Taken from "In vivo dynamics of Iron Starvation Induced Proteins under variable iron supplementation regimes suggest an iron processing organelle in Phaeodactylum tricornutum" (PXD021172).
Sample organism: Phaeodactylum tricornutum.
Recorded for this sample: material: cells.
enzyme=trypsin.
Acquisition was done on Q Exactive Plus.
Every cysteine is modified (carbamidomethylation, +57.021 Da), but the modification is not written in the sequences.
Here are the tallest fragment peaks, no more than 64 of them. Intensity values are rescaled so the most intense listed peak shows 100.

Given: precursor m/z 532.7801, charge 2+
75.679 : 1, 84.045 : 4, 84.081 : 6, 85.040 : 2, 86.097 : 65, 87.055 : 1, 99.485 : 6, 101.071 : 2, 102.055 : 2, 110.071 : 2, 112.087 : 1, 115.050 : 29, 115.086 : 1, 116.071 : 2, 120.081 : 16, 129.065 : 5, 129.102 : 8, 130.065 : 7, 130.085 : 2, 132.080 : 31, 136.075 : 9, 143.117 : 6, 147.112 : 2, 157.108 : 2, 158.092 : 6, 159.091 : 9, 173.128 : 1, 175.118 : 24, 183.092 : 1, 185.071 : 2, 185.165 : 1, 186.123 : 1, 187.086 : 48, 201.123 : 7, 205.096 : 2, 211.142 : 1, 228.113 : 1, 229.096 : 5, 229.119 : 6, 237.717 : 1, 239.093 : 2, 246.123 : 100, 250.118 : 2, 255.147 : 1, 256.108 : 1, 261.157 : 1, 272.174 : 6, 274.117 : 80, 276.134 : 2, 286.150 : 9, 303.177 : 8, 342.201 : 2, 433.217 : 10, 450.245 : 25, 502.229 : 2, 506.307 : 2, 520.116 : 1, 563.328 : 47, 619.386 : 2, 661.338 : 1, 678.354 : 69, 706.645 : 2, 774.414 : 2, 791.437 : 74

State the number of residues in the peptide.
9 residues.

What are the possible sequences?
SWIDIFGAR
Confidence: secure, 99%

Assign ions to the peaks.
246.123,a2+
274.117,b2+
791.437,y7+
678.354,y6+
86.097,immonium L/I
563.328,y5+
450.245,y4+
175.118,y1+
120.081,immonium F
433.217,y4-NH3+
159.091,immonium W
286.150,y3-NH3+
303.177,y3+
201.123,internal ID-CO
158.092,y1-NH3+
229.119,internal ID
129.065,internal GA
101.071,internal GA-CO
342.201,internal IDI
276.134,internal FGA
157.108,y1-H2O+
205.096,internal FG
774.414,y7-NH3+
502.229,b4+
112.087,immonium R-NH3
261.157,internal IF
256.108,b2-H2O+